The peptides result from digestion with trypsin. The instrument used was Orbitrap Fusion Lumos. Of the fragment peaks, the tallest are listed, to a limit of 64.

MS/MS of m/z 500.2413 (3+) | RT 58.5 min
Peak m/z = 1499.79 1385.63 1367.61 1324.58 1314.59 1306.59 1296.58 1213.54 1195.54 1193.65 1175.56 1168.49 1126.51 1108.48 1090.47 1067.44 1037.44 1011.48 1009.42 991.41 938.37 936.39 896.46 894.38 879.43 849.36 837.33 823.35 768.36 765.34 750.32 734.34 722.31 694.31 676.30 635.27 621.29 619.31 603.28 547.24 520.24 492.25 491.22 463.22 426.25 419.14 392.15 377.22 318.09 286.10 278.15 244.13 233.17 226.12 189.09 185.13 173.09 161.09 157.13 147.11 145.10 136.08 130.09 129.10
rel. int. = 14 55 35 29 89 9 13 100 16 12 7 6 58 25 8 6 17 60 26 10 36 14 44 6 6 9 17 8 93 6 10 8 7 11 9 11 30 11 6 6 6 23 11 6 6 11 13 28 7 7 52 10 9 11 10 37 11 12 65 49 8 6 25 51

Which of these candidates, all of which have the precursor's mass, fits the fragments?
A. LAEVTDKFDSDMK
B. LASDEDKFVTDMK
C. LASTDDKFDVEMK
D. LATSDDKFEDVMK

Option D: LATSDDKFEDVMK. Series b and y, matched ions: 5 for A, 6 for B, 10 for C and 13 for D.

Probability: 0.99
Peak labels: y10+ at 1213.54, y6+ at 768.36, y11+ at 1314.59, a2+ at 157.13, y8+ at 1011.48, y9+ at 1126.51, y12+ at 1385.63, y2+ at 278.15, y1-H2O+ at 129.10, y1+ at 147.11, y7+ at 896.46, b2+ at 185.13, y12-H2O+ at 1367.61, y5+ at 621.29, y3+ at 377.22, y1-NH3+ at 130.09, y4+ at 492.25, y10-H2O+ at 1195.54, int(FED) at 392.15, y11-H2O+ at 1296.58, int(TS-CO) at 161.09, int(AT) at 173.09, int(TSDD) at 419.14, int(DK) at 244.13, int(TS) at 189.09, int(AT-CO) at 145.10, int(SDD) at 318.09, int(DKFE) at 520.24, y5-H2O+ at 603.28, y7-NH3+ at 879.43